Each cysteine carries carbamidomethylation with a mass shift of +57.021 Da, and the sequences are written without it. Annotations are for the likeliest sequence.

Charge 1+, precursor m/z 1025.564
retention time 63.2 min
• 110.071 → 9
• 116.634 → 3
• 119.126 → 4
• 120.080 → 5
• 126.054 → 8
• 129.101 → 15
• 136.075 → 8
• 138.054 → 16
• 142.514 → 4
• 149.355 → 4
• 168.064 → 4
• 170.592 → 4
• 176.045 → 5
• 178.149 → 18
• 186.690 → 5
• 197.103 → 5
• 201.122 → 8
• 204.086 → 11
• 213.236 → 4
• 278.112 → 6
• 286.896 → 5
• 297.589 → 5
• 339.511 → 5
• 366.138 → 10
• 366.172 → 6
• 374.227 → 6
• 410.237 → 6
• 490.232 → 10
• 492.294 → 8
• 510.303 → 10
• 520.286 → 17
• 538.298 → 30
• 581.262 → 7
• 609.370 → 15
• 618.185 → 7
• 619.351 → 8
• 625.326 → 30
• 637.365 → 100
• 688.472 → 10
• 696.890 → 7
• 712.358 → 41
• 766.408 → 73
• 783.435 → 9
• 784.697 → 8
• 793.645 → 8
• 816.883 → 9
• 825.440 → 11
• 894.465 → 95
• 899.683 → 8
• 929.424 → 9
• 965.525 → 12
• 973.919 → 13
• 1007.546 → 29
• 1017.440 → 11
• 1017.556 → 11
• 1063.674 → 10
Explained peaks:
  625.33 y5+
  712.36 y6+
  825.44 y7+
  201.12 b2+
  538.30 b5+
  637.37 b6+
  766.41 b7+
  894.47 b8+
  520.29 b5-H2O+
  619.35 b6-H2O+
  510.30 a5+
  609.37 a6+
  1007.55 prec-H2O+
  366.17 int HVE
  110.07 imm. H
Matches:
1. SLLSHVEQL: near certain, 99%
Elemental formula: C45H76N12O15
Theoretical neutral mass: 1024.5553 Da
Intensity explained: 60%
Cleavages seen: 7 of 8
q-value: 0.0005
Measured neutral mass: 1024.557 Da
Order not shown by the fragments: S1-L2

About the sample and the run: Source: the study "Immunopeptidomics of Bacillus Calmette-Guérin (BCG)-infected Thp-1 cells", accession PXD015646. The study looks for mycobacterial peptides presented by HLA molecules on THP-1 macrophages infected with BCG, to find new tuberculosis vaccine antigens. HLA class I (W6/32) peptides were eluted from infected cells under several conditions (live or heat-killed BCG, with or without IFN-gamma plus anti-IL10, harvested at 1 or 7 days). Each sample was split into two HPLC fraction pools. Enzyme: none (no digestion step). Tandem mass spectra were obtained on Orbitrap Fusion Lumos.